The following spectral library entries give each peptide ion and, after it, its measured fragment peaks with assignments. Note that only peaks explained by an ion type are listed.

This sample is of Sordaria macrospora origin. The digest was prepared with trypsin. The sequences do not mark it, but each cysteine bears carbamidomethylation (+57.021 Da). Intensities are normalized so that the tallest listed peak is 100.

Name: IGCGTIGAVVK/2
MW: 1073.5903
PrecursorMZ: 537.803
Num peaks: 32
84.081 6 K-NH3 immonium
86.097 100 L/I immonium
129.102 13 y1-H2O
130.086 6 y1-NH3
133.043 33 C(cam) immonium
143.118 6 a2
147.113 18 y1
171.113 16 b2
190.065 3 int(GC-CO)
218.059 11 int(GC)
228.134 5 int(GAV)
246.181 14 y2
301.096 3 int(CGT-H2O)
303.147 5 a3
319.106 5 int(CGT)
327.202 3 int(GAVV)
331.142 12 b3
341.219 2 int(IGAV)
345.250 7 y3
416.287 4 y4
443.745 5 y9-H2O^2+
452.749 5 y9^2+
471.201 5 b5-H2O
473.307 27 y5
489.213 2 b5
586.393 17 y6
641.302 3 b7-H2O
687.440 12 y7
726.448 4 y8-H2O
744.462 41 y8
904.492 14 y9
961.513 46 y10
Chance of being right: 99%